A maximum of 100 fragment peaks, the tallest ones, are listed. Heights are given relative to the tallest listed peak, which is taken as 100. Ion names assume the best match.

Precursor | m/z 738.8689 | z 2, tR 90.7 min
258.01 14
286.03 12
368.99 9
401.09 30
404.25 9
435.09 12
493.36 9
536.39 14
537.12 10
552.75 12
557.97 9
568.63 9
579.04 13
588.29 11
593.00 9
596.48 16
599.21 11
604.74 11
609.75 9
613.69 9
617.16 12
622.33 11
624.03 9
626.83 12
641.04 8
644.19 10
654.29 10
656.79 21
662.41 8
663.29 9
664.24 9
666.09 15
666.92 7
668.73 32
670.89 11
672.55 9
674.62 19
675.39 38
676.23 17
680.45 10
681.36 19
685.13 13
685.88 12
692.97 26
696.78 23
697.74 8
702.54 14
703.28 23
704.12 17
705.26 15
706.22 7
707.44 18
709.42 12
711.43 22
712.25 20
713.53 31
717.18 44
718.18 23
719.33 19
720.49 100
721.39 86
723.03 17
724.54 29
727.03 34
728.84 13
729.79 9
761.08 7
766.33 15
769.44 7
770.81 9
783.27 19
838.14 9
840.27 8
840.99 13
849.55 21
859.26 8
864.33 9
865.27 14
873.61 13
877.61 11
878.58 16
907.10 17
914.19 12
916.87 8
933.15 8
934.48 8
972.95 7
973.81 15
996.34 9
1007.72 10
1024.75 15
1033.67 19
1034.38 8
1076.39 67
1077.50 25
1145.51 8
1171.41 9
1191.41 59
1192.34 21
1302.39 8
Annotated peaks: a2 = 258.01; b2 = 286.03; b3 = 401.09; y3 = 435.09; y4 = 536.39; b5 = 599.21; y9 = 1076.39; y9 iso1 = 1077.50; b10-H2O = 1171.41; y10 = 1191.41; y10 iso1 = 1192.34; b11 = 1302.39
Match: [Carbamidomethyl]-DLDPTNDLTFLR (prob. 35%)
Observed mass: 1475.723 Da

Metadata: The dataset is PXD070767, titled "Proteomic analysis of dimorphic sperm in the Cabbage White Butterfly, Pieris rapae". This one is from Pieris rapae rapae. Experimental condition: health: wild-caught adult male. Proteins were proteolysed with trypsin. Mass spectrometer Orbitrap Fusion Lumos, fragmentation CID. The fragment scans are low resolution (about ±0.5 m/z).